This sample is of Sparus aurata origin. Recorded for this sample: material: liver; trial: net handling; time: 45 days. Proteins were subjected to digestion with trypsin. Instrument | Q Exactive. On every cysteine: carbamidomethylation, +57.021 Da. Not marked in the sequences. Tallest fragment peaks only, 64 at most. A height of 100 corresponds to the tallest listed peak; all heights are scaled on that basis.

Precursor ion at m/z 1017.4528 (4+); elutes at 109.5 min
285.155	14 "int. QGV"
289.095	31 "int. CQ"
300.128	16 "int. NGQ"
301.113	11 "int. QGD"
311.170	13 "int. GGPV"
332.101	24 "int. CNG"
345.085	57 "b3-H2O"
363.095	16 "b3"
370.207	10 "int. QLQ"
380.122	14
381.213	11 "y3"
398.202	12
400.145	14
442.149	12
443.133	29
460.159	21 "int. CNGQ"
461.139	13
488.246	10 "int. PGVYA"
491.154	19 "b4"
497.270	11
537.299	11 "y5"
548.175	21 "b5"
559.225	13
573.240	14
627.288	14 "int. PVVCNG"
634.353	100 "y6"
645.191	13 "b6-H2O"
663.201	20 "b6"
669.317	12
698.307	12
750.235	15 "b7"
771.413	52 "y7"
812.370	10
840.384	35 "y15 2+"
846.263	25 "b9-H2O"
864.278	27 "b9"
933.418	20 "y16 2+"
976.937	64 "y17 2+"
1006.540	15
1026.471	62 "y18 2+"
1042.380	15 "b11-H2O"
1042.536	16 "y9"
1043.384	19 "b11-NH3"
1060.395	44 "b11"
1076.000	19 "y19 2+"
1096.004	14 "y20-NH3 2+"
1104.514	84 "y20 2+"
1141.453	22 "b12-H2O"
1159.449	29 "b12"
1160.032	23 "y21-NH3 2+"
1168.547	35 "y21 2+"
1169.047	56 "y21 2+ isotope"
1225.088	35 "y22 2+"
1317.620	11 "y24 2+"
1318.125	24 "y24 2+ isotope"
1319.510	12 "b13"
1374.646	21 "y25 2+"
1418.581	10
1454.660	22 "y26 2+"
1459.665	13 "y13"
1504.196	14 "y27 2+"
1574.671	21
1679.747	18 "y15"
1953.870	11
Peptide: DSCQGDSGGPVVCNGQLQGVVSWGYGCAERDHPGVYAK (99%)
PTMs: only the fixed ones | Formula: C170H256N52O59S3 | Error: +0.7 ppm | Backbone bonds with an ion: 24 of 37 | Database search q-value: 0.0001 | Neutral mass: 4065.782 Da